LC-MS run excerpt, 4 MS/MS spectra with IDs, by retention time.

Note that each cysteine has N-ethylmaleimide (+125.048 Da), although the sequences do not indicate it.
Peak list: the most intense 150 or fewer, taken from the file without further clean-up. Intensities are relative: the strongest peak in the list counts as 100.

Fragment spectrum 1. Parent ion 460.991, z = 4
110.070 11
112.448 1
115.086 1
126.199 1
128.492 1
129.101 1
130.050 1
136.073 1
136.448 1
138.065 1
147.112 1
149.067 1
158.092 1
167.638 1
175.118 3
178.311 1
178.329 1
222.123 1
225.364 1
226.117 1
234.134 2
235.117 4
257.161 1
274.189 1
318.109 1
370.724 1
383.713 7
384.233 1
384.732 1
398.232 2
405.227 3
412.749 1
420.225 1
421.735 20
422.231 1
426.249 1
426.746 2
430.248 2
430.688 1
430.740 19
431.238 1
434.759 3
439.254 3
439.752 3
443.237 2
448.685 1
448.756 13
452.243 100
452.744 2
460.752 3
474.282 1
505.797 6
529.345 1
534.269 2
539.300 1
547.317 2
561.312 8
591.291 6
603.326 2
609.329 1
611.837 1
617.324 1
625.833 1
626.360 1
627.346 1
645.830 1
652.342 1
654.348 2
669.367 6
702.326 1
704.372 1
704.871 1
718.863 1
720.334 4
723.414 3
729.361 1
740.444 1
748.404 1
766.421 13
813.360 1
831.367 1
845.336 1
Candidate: RTGQRPVTPQEGEMVR
P(correct): 99%
Other possibilities: none found
Modified residues: none | Backbone bonds with an ion: 10 of 15 | Order not fixed by the main ion series: R1-G3, R5-V7, P9-Q10
Peak annotations:
* 158.092 = b3(2+)
* 175.118 = y1
* 222.123 = b4(2+)
* 257.161 = y2-NH3
* 274.189 = y2
* 398.232 = b7(2+)
* 405.227 = y3
* 439.752 = b8-H2O(2+)
* 443.237 = b4
* 448.756 = b8(2+)
* 534.269 = y4
* 561.312 = b10(2+)
* 591.291 = y5
* 617.324 = b11-NH3(2+)
* 625.833 = b11(2+)
* 645.830 = b12-NH3(2+)
* 654.348 = b12(2+)
* 702.326 = y6-H2O
* 718.863 = b13(2+)
* 720.334 = y6
* 831.367 = y7-NH3

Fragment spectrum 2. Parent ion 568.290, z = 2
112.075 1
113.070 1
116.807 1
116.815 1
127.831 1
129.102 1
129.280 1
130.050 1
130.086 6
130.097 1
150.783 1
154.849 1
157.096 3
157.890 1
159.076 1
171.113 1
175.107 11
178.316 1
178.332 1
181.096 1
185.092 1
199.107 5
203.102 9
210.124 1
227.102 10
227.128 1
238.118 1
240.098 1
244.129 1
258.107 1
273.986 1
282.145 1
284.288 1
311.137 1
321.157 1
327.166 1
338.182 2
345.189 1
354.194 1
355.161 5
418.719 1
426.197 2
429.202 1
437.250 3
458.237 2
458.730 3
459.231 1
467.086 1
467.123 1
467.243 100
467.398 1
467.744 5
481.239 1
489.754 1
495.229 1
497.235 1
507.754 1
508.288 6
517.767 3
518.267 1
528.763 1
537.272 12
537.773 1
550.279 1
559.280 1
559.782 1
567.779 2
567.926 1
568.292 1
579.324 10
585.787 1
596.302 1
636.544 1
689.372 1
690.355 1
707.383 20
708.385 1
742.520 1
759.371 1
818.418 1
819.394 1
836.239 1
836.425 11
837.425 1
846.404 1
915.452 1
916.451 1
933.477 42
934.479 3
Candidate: TTPEQAAVYR
P(correct): 99%
Other possibilities: none found
Modified residues: none | Backbone bonds with an ion: 8 of 9 | Order not fixed by the main ion series: Y9-R10
Peak annotations:
* 171.113 = internal-AV
* 175.107 = a2
* 181.096 = internal-TP-H2O
* 185.092 = b2-H2O
* 199.107 = internal-TP
* 203.102 = b2
* 227.102 = internal-PE
* 240.098 = internal-EQ-H2O
* 258.107 = internal-EQ
* 282.145 = b3-H2O
* 321.157 = y2-NH3
* 338.182 = y2
* 354.194 = y6(2+)
* 355.161 = internal-PEQ
* 418.719 = y7(2+)
* 426.197 = internal-PEQA
* 429.202 = b4
* 437.250 = y3
* 458.237 = y8-H2O(2+)
* 458.730 = y8-NH3(2+)
* 459.231 = y8-NH3(2+)+i
* 467.243 = y8(2+)
* 467.744 = y8(2+)+i
* 497.235 = internal-PEQAA
* 508.288 = y4
* 517.767 = y9(2+)
* 518.267 = y9(2+)+i
* 559.280 = precursor-H2O(2+)
* 559.782 = precursor-H2O(2+)+i
* 568.292 = precursor(2+)
* 579.324 = y5
* 596.302 = internal-PEQAAV
* 690.355 = y6-NH3
* 707.383 = y6
* 708.385 = y6+i
* 818.418 = y7-H2O
* 819.394 = y7-NH3
* 836.425 = y7
* 837.425 = y7+i
* 916.451 = y8-NH3
* 933.477 = y8
* 934.479 = y8+i

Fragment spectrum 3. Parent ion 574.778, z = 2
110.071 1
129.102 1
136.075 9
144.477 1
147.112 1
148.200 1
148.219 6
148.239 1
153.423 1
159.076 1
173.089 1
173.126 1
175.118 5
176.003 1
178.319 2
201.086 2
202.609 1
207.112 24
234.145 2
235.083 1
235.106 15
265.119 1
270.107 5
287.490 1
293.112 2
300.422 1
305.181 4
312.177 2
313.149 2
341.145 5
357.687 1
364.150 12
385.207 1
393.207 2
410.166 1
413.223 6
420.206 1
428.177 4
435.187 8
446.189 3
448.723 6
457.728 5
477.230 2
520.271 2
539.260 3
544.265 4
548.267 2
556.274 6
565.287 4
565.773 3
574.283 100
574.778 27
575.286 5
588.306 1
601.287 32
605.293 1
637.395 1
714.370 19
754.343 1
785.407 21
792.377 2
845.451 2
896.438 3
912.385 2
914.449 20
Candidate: AYEALGMTHR
P(correct): 99%
Other possibilities: none found
Modified residues: none | Backbone bonds with an ion: 9 of 9 | Order not fixed by the main ion series: none
Peak annotations:
* 110.071 = imm. H
* 136.075 = imm. Y
* 175.118 = y1
* 201.086 = internal-EA
* 207.112 = a2
* 235.106 = b2
* 265.119 = internal-YE-CO
* 293.112 = internal-YE
* 312.177 = y2
* 357.687 = y6(2+)
* 364.150 = b3
* 393.207 = y7(2+)
* 413.223 = y3
* 435.187 = b4
* 448.723 = y8-H2O(2+)
* 457.728 = y8(2+)
* 477.230 = internal-YEAL
* 539.260 = y9(2+)
* 544.265 = y4
* 548.267 = b5
* 565.773 = precursor-H2O(2+)
* 574.778 = precursor(2+)
* 601.287 = y5
* 605.293 = b6
* 714.370 = y6
* 785.407 = y7
* 896.438 = y8-H2O
* 914.449 = y8

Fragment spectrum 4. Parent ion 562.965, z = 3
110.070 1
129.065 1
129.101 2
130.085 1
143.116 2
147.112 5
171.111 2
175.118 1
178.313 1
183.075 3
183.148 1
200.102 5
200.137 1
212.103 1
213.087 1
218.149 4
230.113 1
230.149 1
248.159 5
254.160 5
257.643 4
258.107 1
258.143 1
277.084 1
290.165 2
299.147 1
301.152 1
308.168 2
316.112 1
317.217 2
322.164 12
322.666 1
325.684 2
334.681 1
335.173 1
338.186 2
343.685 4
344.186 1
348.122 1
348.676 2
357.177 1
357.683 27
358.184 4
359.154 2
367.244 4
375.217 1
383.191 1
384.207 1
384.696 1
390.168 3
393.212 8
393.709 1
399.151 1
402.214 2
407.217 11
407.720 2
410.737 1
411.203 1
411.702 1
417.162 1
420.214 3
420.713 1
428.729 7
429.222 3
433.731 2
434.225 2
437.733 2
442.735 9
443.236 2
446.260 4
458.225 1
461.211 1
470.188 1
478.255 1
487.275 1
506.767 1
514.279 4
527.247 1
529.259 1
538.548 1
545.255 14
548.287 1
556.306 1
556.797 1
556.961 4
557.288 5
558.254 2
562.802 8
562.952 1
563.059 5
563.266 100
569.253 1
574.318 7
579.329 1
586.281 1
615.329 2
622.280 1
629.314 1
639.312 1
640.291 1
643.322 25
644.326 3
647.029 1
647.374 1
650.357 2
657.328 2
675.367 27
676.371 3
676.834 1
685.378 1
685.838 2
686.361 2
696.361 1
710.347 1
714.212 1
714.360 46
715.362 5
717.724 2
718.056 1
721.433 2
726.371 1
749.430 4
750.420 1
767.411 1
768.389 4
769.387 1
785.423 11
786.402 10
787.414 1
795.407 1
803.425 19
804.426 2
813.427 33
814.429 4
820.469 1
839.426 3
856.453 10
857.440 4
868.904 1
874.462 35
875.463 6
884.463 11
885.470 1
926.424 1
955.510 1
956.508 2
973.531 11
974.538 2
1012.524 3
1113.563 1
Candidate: RPLM[+15.9949]EAVAQTQEVAK
P(correct): 99%
Other possibilities: none found
Modified residues: oxidation on M4 | Backbone bonds with an ion: 13 of 14 | Order not fixed by the main ion series: R1-P2
Peak annotations:
* 129.101 = y1-H2O
* 130.085 = y1-NH3
* 143.116 = internal-AV-CO
* 147.112 = y1
* 171.111 = internal-AV
* 175.118 = b3-H2O(2+)
* 200.102 = internal-AQ
* 200.137 = y2-H2O
* 212.103 = internal-QT-H2O
* 218.149 = y2
* 230.113 = internal-QT
* 254.160 = b2
* 257.643 = b4(2+)
* 258.107 = internal-QE
* 258.143 = b4(2+)+i
* 277.084 = internal-M[+15.9949]E
* 301.152 = internal-AQT
* 317.217 = y3
* 322.164 = b5(2+)
* 322.666 = b5(2+)+i
* 338.186 = y6(2+)
* 348.122 = internal-M[+15.9949]EA
* 348.676 = b6-H2O(2+)
* 357.177 = internal-QEV
* 357.683 = b6(2+)
* 358.184 = b6(2+)+i
* 359.154 = internal-TQE
* 367.244 = b3
* 390.168 = internal-LM[+15.9949]E
* 393.212 = y7-H2O(2+)
* 402.214 = y7(2+)
* 407.217 = b7(2+)
* 407.720 = b7(2+)+i
* 428.729 = y8-H2O(2+)
* 429.222 = y8-NH3(2+)
* 433.731 = b8-H2O(2+)
* 434.225 = b8-NH3(2+)
* 437.733 = y8(2+)
* 442.735 = b8(2+)
* 443.236 = b8(2+)+i
* 446.260 = y4
* 458.225 = internal-TQEV
* 506.767 = b9(2+)
* 514.279 = b4
* 548.287 = b10-H2O(2+)
* 556.306 = y5-H2O
* 556.961 = precursor-H2O(3+)
* 557.288 = b10(2+)
* 558.254 = internal-PLM[+15.9949]EA
* 574.318 = y5
* 615.329 = a5
* 643.322 = b5
* 644.326 = b5+i
* 650.357 = b6-CH4SO
* 657.328 = internal-PLM[+15.9949]EAV
* 675.367 = y6
* 676.371 = y6+i
* 676.834 = b12-H2O(2+)
* 685.838 = b12(2+)
* 686.361 = a6
* 714.360 = b6
* 715.362 = b6+i
* 726.371 = b13-H2O(2+)
* 749.430 = b7-CH4SO
* 786.402 = y7-NH3
* 803.425 = y7
* 804.426 = y7+i
* 813.427 = b7
* 814.429 = b7+i
* 820.469 = b8-CH4SO
* 856.453 = y8-H2O
* 857.440 = y8-NH3
* 874.462 = y8
* 875.463 = y8+i
* 884.463 = b8
* 885.470 = b8+i
* 955.510 = y9-H2O
* 956.508 = y9-NH3
* 973.531 = y9
* 974.538 = y9+i
* 1012.524 = b9
* 1113.563 = b10

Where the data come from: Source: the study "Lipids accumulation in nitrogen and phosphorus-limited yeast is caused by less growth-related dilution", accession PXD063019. Organisms in this study: Yarrowia lipolytica and Rhodotorula toruloides. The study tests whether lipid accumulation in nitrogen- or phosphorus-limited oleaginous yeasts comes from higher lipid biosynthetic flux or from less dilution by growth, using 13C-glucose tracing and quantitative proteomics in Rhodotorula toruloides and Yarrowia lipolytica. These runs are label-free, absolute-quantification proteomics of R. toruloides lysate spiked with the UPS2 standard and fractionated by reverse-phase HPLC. Digestion enzyme: trypsin. Fragmentation technique: HCD.